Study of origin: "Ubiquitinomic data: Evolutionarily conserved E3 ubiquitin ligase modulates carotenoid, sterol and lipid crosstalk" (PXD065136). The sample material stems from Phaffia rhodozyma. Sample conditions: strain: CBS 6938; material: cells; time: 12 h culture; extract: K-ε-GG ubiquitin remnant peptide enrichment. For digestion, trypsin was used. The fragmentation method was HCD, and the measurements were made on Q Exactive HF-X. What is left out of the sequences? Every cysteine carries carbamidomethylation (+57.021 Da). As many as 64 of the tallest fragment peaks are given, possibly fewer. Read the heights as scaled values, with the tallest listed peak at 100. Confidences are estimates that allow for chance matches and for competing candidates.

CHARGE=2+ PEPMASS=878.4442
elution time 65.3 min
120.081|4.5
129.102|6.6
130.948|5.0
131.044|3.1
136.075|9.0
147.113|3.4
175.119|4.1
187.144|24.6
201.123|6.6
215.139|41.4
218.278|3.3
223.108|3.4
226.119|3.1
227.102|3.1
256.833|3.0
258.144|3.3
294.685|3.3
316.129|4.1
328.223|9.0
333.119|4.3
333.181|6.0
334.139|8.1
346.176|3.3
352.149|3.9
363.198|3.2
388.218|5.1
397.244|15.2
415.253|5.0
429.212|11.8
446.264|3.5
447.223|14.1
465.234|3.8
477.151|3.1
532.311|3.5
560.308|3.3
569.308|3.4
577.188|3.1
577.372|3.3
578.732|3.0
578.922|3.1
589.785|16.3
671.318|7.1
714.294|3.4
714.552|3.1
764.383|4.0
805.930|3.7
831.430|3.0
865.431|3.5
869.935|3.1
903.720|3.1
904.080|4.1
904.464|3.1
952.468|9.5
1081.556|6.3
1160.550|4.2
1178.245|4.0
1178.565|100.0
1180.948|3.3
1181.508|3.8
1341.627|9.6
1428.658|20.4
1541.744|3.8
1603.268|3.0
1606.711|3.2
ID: TLISYPESTSNSLSTR - 0.99
Modifications: none
Precursor error: +3.0 ppm
Source protein: Nucleoporin protein Ndc1-Nup (A0A0F7SHZ0)
Location: 107-122
Taxon: Phaffia rhodozyma
Order not fixed by the main ion series: T1-L2, P6-E7, S10-L13, S14-T15
Fragment ions:
120.081|4.5 [n/a]
129.102|6.6 [n/a]
130.948|5.0 [n/a]
131.044|3.1 [n/a]
136.075|9.0 [imm Y]
147.113|3.4 [n/a]
175.119|4.1 [y1]
187.144|24.6 [a2]
201.123|6.6 [internal IS]
215.139|41.4 [b2]
218.278|3.3 [n/a]
223.108|3.4 [n/a]
226.119|3.1 [n/a]
227.102|3.1 [internal PE]
256.833|3.0 [n/a]
258.144|3.3 [n/a]
294.685|3.3 [n/a]
316.129|4.1 [n/a]
328.223|9.0 [b3]
333.119|4.3 [n/a]
333.181|6.0 [n/a]
334.139|8.1 [n/a]
346.176|3.3 [y3-NH3]
352.149|3.9 [n/a]
363.198|3.2 [y3]
388.218|5.1 [n/a]
397.244|15.2 [b4-H2O]
415.253|5.0 [b4]
429.212|11.8 [n/a]
446.264|3.5 [n/a]
447.223|14.1 [n/a]
465.234|3.8 [n/a]
477.151|3.1 [n/a]
532.311|3.5 [n/a]
560.308|3.3 [b5-H2O]
569.308|3.4 [n/a]
577.188|3.1 [n/a]
577.372|3.3 [n/a]
578.732|3.0 [n/a]
578.922|3.1 [n/a]
589.785|16.3 [y11++]
671.318|7.1 [y12++]
714.294|3.4 [n/a]
714.552|3.1 [n/a]
764.383|4.0 [y7]
805.930|3.7 [n/a]
831.430|3.0 [n/a]
865.431|3.5 [y8]
869.935|3.1 [parent-NH3++]
903.720|3.1 [n/a]
904.080|4.1 [n/a]
904.464|3.1 [n/a]
952.468|9.5 [y9]
1081.556|6.3 [n/a]
1160.550|4.2 [y11-H2O]
1178.245|4.0 [n/a]
1178.565|100.0 [y11]
1180.948|3.3 [n/a]
1181.508|3.8 [n/a]
1341.627|9.6 [y12]
1428.658|20.4 [y13]
1541.744|3.8 [y14]
1603.268|3.0 [n/a]
1606.711|3.2 [n/a]